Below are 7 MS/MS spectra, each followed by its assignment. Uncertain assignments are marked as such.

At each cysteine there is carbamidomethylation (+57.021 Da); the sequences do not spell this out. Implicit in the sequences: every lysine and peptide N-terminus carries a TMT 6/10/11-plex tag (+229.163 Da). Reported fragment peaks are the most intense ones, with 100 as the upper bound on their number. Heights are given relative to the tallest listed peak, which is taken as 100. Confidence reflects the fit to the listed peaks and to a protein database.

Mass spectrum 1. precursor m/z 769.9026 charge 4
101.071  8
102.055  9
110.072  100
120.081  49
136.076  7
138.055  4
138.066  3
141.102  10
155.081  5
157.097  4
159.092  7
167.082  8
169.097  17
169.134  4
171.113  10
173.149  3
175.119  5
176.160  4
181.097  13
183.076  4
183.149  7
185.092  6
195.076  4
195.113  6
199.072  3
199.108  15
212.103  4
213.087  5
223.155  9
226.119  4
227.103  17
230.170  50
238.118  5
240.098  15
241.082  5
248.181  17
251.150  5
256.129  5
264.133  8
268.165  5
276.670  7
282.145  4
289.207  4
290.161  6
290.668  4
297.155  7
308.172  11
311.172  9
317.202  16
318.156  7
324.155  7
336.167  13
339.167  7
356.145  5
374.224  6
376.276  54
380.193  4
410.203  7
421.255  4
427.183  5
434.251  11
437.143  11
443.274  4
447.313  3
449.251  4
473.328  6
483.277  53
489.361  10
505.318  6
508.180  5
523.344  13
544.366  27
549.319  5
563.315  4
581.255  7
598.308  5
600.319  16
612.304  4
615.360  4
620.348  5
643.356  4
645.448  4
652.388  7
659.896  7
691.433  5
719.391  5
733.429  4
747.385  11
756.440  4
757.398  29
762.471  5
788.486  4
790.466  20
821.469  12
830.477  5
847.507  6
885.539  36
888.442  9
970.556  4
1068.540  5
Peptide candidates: unidentified

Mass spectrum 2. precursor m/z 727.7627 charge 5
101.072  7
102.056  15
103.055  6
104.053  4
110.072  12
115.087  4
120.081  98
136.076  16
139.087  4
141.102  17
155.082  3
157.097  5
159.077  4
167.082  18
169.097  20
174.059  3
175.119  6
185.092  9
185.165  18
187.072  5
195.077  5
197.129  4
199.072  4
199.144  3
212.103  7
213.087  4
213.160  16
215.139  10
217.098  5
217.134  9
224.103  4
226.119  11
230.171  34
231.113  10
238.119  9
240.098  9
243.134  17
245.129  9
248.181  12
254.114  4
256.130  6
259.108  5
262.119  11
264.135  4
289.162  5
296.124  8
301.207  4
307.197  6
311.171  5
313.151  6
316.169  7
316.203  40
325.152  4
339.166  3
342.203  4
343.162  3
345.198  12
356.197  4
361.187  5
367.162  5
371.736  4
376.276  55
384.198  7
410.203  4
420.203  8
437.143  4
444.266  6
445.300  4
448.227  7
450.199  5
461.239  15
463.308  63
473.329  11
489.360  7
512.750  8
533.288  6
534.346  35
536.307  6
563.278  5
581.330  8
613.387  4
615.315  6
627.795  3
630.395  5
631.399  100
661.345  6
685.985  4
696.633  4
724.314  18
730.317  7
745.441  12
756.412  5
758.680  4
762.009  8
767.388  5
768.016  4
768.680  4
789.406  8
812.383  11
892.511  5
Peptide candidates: none found

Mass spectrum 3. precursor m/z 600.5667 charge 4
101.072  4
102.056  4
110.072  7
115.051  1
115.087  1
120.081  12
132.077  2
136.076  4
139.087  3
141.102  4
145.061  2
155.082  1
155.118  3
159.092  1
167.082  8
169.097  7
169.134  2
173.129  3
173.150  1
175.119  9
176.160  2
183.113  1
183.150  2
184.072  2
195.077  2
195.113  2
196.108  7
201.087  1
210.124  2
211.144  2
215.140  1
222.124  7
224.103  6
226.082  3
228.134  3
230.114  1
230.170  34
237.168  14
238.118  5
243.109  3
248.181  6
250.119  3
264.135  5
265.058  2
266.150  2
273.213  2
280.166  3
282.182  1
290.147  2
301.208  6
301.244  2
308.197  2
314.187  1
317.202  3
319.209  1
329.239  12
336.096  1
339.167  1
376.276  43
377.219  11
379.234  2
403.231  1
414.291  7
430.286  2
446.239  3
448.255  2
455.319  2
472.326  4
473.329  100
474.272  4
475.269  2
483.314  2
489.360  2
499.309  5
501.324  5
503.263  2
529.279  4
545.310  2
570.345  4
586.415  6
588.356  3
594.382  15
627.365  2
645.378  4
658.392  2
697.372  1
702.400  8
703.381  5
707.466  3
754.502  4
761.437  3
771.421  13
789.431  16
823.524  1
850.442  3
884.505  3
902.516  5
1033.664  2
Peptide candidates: unassigned

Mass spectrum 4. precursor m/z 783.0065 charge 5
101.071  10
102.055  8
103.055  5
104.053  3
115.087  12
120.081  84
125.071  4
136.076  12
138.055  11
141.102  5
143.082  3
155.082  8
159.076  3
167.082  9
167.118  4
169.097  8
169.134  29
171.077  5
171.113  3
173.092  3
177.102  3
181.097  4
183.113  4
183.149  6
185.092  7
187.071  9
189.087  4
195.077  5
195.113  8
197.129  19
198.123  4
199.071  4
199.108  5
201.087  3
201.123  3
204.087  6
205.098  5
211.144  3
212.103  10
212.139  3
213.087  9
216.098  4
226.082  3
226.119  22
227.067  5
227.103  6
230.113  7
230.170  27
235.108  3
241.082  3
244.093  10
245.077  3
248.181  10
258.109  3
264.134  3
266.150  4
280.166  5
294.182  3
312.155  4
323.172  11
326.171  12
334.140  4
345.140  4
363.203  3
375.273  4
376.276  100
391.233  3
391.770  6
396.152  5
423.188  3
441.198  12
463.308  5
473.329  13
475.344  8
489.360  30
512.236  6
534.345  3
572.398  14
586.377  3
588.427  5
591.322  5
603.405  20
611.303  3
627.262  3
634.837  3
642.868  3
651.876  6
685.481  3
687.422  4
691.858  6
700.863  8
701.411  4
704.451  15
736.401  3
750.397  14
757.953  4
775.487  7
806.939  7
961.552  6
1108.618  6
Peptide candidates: unassigned

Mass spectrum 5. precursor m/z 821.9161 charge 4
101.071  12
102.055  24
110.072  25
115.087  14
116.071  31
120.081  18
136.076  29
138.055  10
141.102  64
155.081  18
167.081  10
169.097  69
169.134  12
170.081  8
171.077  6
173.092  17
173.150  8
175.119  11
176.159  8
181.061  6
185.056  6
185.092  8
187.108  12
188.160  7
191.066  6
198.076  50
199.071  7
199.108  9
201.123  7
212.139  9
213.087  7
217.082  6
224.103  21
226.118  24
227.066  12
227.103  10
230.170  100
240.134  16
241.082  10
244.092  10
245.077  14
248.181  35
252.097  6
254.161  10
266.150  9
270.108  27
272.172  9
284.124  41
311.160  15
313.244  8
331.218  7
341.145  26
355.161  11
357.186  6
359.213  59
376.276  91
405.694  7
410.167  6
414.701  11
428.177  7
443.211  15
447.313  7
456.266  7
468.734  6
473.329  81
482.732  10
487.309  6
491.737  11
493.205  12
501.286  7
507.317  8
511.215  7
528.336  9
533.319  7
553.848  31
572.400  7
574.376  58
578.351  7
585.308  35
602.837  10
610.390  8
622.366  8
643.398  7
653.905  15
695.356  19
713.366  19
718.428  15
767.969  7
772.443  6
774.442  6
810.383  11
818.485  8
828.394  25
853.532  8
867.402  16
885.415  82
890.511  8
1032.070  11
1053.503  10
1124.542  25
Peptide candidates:
#1 EPEQDGPAAPADGSTVESLPRPLS[+79.9663]PTK: 99%
Fragment matches: 101.071 (imm. Q) | 102.055 (imm. E) | 226.118 (internal GPA) | 230.170 (tag ion) | 240.134 (internal PAA) | 244.092 (internal ADG) | 270.108 (internal DGP) | 284.124 (internal PAD) | 331.218 (a1) | 341.145 (internal DGPA) | 355.161 (internal PEQ) | 359.213 (b1) | 376.276 (y1) | 428.177 (internal PADGS) | 456.266 (b2) | 553.848 (y8-H3PO4++) | 574.376 (y3) | 585.308 (b3) | 602.837 (y8++) | 610.390 (y9-H3PO4++) | 643.398 (y4-H3PO4) | 653.905 (y10-H3PO4++) | 695.356 (b4-H2O) | 713.366 (b4) | 718.428 (y11-H3PO4++) | 810.383 (b5-H2O) | 818.485 (y13-H3PO4++) | 828.394 (b5) | 853.532 (y6-H3PO4) | 867.402 (b6-H2O) | 885.415 (b6) | 890.511 (y15-H3PO4++) | 1032.070 (y18-H3PO4++) | 1053.503 (b8) | 1124.542 (b9)

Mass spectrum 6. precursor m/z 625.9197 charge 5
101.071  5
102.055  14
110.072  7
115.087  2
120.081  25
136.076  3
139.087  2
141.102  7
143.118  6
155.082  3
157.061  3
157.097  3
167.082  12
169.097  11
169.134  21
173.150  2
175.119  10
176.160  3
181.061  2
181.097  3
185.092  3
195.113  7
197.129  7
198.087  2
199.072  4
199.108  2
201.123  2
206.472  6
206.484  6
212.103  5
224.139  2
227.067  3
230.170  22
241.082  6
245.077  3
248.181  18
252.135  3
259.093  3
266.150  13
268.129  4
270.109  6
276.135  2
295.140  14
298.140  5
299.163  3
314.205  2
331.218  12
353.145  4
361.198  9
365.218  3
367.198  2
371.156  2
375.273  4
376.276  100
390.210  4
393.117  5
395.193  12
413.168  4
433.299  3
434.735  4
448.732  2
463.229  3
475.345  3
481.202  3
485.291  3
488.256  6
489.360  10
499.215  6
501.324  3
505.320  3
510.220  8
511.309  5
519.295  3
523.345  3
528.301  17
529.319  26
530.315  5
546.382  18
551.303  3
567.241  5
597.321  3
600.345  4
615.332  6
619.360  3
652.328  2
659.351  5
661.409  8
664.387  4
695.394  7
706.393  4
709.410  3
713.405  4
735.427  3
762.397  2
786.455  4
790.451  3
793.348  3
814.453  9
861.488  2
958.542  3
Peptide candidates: no reliable match

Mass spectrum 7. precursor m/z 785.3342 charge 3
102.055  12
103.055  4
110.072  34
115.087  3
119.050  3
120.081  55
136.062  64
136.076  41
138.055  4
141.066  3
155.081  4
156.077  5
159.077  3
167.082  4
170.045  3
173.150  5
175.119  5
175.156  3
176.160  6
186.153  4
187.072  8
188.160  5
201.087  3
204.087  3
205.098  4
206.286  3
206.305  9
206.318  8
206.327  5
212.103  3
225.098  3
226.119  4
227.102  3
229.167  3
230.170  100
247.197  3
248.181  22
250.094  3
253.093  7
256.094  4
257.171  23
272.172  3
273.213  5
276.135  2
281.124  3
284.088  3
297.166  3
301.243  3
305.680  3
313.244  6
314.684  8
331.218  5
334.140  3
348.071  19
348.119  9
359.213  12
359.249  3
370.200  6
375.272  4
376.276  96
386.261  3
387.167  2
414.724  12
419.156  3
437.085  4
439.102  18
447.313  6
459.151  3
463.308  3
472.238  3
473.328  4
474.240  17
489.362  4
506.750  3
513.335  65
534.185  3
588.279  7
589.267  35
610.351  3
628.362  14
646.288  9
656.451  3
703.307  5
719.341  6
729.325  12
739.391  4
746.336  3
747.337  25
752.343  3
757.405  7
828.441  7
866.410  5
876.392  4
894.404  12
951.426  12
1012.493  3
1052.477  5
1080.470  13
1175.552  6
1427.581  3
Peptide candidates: unidentified

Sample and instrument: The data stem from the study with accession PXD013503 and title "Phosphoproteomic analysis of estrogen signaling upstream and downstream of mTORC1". The sample was prepared from Homo sapiens. Instrument for these spectra: Q Exactive.